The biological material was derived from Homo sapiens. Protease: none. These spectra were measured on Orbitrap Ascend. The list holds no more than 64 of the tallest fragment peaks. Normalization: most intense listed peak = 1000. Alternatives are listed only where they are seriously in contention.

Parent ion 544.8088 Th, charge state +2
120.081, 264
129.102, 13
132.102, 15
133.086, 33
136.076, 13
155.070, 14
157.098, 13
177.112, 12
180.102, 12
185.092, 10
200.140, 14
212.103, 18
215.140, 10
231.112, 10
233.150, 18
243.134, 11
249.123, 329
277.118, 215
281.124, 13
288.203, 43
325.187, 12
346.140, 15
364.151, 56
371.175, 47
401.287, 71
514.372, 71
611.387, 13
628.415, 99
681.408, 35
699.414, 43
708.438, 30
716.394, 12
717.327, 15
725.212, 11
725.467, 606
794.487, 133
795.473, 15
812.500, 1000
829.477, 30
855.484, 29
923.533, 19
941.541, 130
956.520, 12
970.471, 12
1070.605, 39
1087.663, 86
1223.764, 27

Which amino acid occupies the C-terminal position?
Leucine or isoleucine [L/I].

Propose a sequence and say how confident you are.
FESPNILRI
Confidence: 99%
Also possible: n/a

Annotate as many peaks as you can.
imm. F 120.081
y(1) 132.102
int SP-CO 157.098
int SP 185.092
int PN 212.103
a(2) 249.123
b(2) 277.118
y(2) 288.203
int PNI 325.187
b(3)-H2O 346.140
b(3) 364.151
y(3) 401.287
y(4) 514.372
y(5)-NH3 611.387
y(5) 628.415
y(6)-NH3 708.438
y(6) 725.467
y(7)-H2O 794.487
y(7)-NH3 795.473
y(7) 812.500
y(8)-H2O 923.533
y(8) 941.541

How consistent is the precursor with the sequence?
Calculated m/z 544.8086 implies an error of +0.4 ppm.